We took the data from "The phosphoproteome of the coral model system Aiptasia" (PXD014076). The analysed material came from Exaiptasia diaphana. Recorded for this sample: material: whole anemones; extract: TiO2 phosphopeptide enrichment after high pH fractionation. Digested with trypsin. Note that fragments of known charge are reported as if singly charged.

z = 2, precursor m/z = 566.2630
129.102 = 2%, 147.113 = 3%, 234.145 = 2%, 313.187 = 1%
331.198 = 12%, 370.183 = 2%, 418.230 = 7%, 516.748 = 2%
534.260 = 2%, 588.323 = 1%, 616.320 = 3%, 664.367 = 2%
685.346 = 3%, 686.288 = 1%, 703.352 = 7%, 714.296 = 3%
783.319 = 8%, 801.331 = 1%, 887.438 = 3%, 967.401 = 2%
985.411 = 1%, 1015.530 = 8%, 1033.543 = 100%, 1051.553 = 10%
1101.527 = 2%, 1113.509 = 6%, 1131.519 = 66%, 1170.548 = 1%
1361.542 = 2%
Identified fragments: 147.113 y1; 234.145 y2; 331.198 y3; 418.230 y4; 664.367 y6; 714.296 b6; 801.331 b7; 985.411 b9; 129.102 y1-H2O; 313.187 y3-H2O; 370.183 b4-H3PO4; 616.320 b6-H3PO4; 703.352 b7-H3PO4; 783.319 b7-H2O; 887.438 b9-H3PO4; 967.401 b9-H2O; 1131.519 precursor
Leading candidate: RSGS(ph)FVSPSK [toss-up]; else RS(ph)GSFVSPSK [toss-up]
Too few site-determining ions to place the modification firmly.
Organism: Exaiptasia diaphana